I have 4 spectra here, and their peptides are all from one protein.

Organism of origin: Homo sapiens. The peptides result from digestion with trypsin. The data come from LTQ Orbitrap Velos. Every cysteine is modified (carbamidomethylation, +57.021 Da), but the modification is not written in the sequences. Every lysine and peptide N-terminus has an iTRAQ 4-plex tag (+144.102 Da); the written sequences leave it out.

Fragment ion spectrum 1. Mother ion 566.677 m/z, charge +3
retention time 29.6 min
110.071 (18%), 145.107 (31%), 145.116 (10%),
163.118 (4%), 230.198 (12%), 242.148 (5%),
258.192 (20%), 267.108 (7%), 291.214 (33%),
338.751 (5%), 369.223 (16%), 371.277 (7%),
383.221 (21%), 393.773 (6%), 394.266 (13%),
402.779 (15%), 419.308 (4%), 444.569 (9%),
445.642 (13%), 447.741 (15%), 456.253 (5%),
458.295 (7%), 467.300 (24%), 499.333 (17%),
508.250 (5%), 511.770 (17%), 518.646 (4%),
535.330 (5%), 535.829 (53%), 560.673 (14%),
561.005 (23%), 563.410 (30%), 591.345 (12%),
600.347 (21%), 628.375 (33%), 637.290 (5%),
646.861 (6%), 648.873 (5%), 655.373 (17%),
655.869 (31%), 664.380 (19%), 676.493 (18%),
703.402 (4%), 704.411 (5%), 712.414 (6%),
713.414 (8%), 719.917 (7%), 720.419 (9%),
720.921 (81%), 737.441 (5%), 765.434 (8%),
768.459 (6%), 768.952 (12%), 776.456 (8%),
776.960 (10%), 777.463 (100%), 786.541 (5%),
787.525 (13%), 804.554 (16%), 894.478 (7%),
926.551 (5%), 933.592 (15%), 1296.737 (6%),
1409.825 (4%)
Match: ILQEHEQIKK
Assignment confidence: 99%
Could also be: none
Ion assignments:
110.071 (18%) imm H, 145.107 (31%) tag ion, 145.116 (10%) ?,
163.118 (4%) ?, 230.198 (12%) a_1, 242.148 (5%) int. LQ,
258.192 (20%) b_1, 267.108 (7%) int. EH, 291.214 (33%) y_1,
338.751 (5%) y_3^2+, 369.223 (16%) ?, 371.277 (7%) b_2,
383.221 (21%) b_5^2+, 393.773 (6%) ?, 394.266 (13%) y_4-17^2+,
402.779 (15%) y_4^2+, 419.308 (4%) ?, 444.569 (9%) ?,
445.642 (13%) ?, 447.741 (15%) b_6^2+, 456.253 (5%) ?,
458.295 (7%) y_5-18^2+, 467.300 (24%) y_5^2+, 499.333 (17%) b_3,
508.250 (5%) int. LQEH, 511.770 (17%) b_7^2+, 518.646 (4%) ?,
535.330 (5%) ?, 535.829 (53%) y_6^2+, 560.673 (14%) parent-18^3+,
561.005 (23%) parent-17^3+, 563.410 (30%) y_2, 591.345 (12%) y_7-18^2+,
600.347 (21%) y_7^2+, 628.375 (33%) b_4, 637.290 (5%) ?,
646.861 (6%) ?, 648.873 (5%) ?, 655.373 (17%) y_8-18^2+,
655.869 (31%) y_8-17^2+, 664.380 (19%) y_8^2+, 676.493 (18%) y_3,
703.402 (4%) ?, 704.411 (5%) b_9^2+, 712.414 (6%) y_9-17^2+,
713.414 (8%) ?, 719.917 (7%) ?, 720.419 (9%) ?,
720.921 (81%) y_9^2+, 737.441 (5%) a_5, 765.434 (8%) b_5,
768.459 (6%) ?, 768.952 (12%) ?, 776.456 (8%) ?,
776.960 (10%) ?, 777.463 (100%) ?, 786.541 (5%) y_4-18,
787.525 (13%) y_4-17, 804.554 (16%) y_4, 894.478 (7%) b_6,
926.551 (5%) ?, 933.592 (15%) y_5, 1296.737 (6%) ?,
1409.825 (4%) ?

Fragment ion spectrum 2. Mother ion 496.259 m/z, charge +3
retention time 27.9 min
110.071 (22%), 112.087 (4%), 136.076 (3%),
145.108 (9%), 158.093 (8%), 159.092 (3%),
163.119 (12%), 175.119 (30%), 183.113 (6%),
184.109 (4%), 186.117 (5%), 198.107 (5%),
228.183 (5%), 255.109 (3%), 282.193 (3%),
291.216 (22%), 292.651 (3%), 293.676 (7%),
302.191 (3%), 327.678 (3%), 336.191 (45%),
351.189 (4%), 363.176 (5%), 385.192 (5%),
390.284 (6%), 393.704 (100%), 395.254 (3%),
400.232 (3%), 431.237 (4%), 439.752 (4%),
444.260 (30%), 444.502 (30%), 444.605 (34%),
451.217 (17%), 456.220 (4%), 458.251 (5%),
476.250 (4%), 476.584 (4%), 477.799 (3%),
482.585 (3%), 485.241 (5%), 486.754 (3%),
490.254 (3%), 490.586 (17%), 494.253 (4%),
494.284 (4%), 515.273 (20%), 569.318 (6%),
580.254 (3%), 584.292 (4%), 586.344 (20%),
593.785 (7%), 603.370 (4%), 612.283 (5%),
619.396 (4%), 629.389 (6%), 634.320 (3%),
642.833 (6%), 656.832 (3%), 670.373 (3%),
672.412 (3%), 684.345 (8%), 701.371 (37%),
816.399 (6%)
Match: RGLDDDRGPWR
Assignment confidence: 99%
Could also be: none
Ion assignments:
110.071 (22%) ?, 112.087 (4%) imm R-17, 136.076 (3%) ?,
145.108 (9%) tag ion, 158.093 (8%) y_1-17, 159.092 (3%) imm W,
163.119 (12%) ?, 175.119 (30%) y_1, 183.113 (6%) ?,
184.109 (4%) ?, 186.117 (5%) ?, 198.107 (5%) ?,
228.183 (5%) ?, 255.109 (3%) ?, 282.193 (3%) ?,
291.216 (22%) ?, 292.651 (3%) ?, 293.676 (7%) b_4^2+,
302.191 (3%) ?, 327.678 (3%) y_5-17^2+, 336.191 (45%) y_5^2+,
351.189 (4%) b_5^2+, 363.176 (5%) ?, 385.192 (5%) y_6-17^2+,
390.284 (6%) ?, 393.704 (100%) y_6^2+, 395.254 (3%) ?,
400.232 (3%) ?, 431.237 (4%) ?, 439.752 (4%) ?,
444.260 (30%) ?, 444.502 (30%) ?, 444.605 (34%) ?,
451.217 (17%) y_7^2+, 456.220 (4%) ?, 458.251 (5%) y_3,
476.250 (4%) ?, 476.584 (4%) ?, 477.799 (3%) ?,
482.585 (3%) ?, 485.241 (5%) ?, 486.754 (3%) b_7^2+,
490.254 (3%) parent-18^3+, 490.586 (17%) parent-17^3+, 494.253 (4%) ?,
494.284 (4%) ?, 515.273 (20%) y_4, 569.318 (6%) b_4-17,
580.254 (3%) ?, 584.292 (4%) ?, 586.344 (20%) b_4,
593.785 (7%) y_10^2+, 603.370 (4%) ?, 612.283 (5%) ?,
619.396 (4%) ?, 629.389 (6%) ?, 634.320 (3%) ?,
642.833 (6%) ?, 656.832 (3%) b_10^2+, 670.373 (3%) ?,
672.412 (3%) ?, 684.345 (8%) b_5-17, 701.371 (37%) b_5,
816.399 (6%) b_6

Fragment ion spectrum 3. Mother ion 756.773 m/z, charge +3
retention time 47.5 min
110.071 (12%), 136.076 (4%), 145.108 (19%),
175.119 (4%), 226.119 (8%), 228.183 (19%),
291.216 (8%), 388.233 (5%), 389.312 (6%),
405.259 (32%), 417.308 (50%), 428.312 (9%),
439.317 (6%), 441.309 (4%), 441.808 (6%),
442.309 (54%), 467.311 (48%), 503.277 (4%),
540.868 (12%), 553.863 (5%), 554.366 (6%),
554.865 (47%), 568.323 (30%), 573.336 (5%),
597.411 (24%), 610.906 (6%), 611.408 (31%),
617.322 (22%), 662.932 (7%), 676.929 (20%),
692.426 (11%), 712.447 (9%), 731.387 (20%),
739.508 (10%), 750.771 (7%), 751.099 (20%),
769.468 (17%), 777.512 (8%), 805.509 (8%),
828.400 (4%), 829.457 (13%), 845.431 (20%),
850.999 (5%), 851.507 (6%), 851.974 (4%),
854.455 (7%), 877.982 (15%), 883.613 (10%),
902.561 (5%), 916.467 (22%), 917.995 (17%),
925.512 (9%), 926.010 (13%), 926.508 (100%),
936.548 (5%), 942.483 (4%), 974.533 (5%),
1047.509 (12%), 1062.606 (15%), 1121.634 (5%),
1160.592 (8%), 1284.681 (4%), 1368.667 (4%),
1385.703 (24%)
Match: KPPKPQLMANYYNK
Assignment confidence: 99%
Could also be: none
Ion assignments:
110.071 (12%) ?, 136.076 (4%) imm Y, 145.108 (19%) tag ion,
175.119 (4%) ?, 226.119 (8%) int. PQ, 228.183 (19%) ?,
291.216 (8%) y_1, 388.233 (5%) y_2-17, 389.312 (6%) a_1,
405.259 (32%) y_2, 417.308 (50%) b_1, 428.312 (9%) ?,
439.317 (6%) ?, 441.309 (4%) ?, 441.808 (6%) ?,
442.309 (54%) b_4^2+, 467.311 (48%) int. PPK, 503.277 (4%) ?,
540.868 (12%) ?, 553.863 (5%) ?, 554.366 (6%) ?,
554.865 (47%) b_6^2+, 568.323 (30%) y_3, 573.336 (5%) ?,
597.411 (24%) ?, 610.906 (6%) ?, 611.408 (31%) b_3,
617.322 (22%) ?, 662.932 (7%) ?, 676.929 (20%) b_8^2+,
692.426 (11%) int. PPKPQ, 712.447 (9%) b_9^2+, 731.387 (20%) y_4,
739.508 (10%) ?, 750.771 (7%) parent-18^3+, 751.099 (20%) parent-17^3+,
769.468 (17%) b_10^2+, 777.512 (8%) ?, 805.509 (8%) int. PPKPQL,
828.400 (4%) y_5-17, 829.457 (13%) y_11^2+, 845.431 (20%) y_5,
850.999 (5%) b_11^2+, 851.507 (6%) b_11^2+ M+1, 851.974 (4%) ?,
854.455 (7%) ?, 877.982 (15%) y_12^2+, 883.613 (10%) b_4,
902.561 (5%) ?, 916.467 (22%) y_6, 917.995 (17%) y_13-17^2+,
925.512 (9%) ?, 926.010 (13%) ?, 926.508 (100%) y_13^2+,
936.548 (5%) ?, 942.483 (4%) ?, 974.533 (5%) ?,
1047.509 (12%) y_7, 1062.606 (15%) ?, 1121.634 (5%) ?,
1160.592 (8%) y_8, 1284.681 (4%) ?, 1368.667 (4%) y_10-17,
1385.703 (24%) y_10

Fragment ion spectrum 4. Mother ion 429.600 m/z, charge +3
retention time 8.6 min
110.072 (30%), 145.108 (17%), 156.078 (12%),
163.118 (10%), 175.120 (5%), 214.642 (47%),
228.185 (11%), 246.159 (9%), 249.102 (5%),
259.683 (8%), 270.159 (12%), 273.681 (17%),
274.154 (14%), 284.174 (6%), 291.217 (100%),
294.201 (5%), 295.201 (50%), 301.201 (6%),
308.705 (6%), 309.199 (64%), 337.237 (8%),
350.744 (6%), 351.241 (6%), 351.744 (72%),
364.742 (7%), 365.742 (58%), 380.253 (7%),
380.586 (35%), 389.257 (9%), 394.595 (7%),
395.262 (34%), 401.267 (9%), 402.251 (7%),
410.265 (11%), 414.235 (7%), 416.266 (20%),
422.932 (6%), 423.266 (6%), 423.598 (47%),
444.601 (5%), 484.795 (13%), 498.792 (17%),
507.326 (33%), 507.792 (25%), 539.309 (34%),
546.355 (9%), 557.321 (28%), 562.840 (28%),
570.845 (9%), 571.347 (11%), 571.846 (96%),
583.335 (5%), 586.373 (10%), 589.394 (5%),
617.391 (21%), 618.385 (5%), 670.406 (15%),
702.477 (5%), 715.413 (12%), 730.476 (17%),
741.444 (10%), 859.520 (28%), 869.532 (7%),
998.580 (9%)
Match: EKALEHK
Assignment confidence: 99%
Could also be: none
Ion assignments:
110.072 (30%) imm H, 145.108 (17%) tag ion, 156.078 (12%) ?,
163.118 (10%) ?, 175.120 (5%) ?, 214.642 (47%) y_2^2+,
228.185 (11%) ?, 246.159 (9%) a_1, 249.102 (5%) ?,
259.683 (8%) ?, 270.159 (12%) y_3-18^2+, 273.681 (17%) b_2^2+,
274.154 (14%) b_1, 284.174 (6%) ?, 291.217 (100%) y_1,
294.201 (5%) ?, 295.201 (50%) ?, 301.201 (6%) ?,
308.705 (6%) ?, 309.199 (64%) b_3^2+, 337.237 (8%) ?,
350.744 (6%) ?, 351.241 (6%) ?, 351.744 (72%) ?,
364.742 (7%) ?, 365.742 (58%) b_4^2+, 380.253 (7%) ?,
380.586 (35%) ?, 389.257 (9%) ?, 394.595 (7%) ?,
395.262 (34%) ?, 401.267 (9%) ?, 402.251 (7%) ?,
410.265 (11%) y_2-18, 414.235 (7%) ?, 416.266 (20%) ?,
422.932 (6%) ?, 423.266 (6%) ?, 423.598 (47%) parent-18^3+,
444.601 (5%) ?, 484.795 (13%) ?, 498.792 (17%) b_6^2+,
507.326 (33%) y_6^2+, 507.792 (25%) ?, 539.309 (34%) y_3-18,
546.355 (9%) b_2, 557.321 (28%) y_3, 562.840 (28%) ?,
570.845 (9%) ?, 571.347 (11%) ?, 571.846 (96%) ?,
583.335 (5%) ?, 586.373 (10%) int. KALE, 589.394 (5%) a_3,
617.391 (21%) b_3, 618.385 (5%) b_3 M+1, 670.406 (15%) y_4,
702.477 (5%) a_4, 715.413 (12%) ?, 730.476 (17%) b_4,
741.444 (10%) y_5, 859.520 (28%) b_5, 869.532 (7%) ?,
998.580 (9%) ?

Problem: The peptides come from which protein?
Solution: Eukaryotic translation initiation factor 3 subunit A (EIF3A, Q14152).

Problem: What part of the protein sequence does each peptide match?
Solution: KPPKPQLMANYYNK (265-278), ILQEHEQIKK (624-633), EKALEHK (741-747), RGLDDDRGPWR (1111-1121).

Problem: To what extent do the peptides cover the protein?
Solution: Of 1382 residues, they cover 42 (3%).